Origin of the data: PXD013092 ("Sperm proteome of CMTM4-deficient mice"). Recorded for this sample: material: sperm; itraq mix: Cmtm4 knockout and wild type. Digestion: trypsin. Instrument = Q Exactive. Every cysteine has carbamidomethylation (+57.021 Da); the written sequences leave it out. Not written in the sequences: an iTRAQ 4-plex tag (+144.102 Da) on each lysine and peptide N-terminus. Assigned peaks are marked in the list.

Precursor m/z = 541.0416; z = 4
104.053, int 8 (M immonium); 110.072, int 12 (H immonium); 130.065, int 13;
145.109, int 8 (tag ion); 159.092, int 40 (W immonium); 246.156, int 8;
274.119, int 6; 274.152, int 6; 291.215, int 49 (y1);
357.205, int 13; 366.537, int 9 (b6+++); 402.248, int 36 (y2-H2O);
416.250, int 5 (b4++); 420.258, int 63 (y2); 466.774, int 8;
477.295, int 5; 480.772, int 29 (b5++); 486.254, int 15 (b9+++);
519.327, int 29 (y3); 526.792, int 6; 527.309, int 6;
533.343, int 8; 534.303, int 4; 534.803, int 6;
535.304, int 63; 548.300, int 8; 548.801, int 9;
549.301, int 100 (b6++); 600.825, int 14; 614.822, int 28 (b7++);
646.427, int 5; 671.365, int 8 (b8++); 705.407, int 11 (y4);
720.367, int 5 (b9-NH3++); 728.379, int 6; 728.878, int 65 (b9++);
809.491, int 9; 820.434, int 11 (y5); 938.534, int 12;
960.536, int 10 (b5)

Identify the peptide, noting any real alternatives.
RKEEEHMIDWVEK
Confidence: 0.99
Alternatives: none found

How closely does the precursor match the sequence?
Calc. m/z 541.0413, error +0.5 ppm.

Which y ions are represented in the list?
y1, y2, y3, y4 and y5.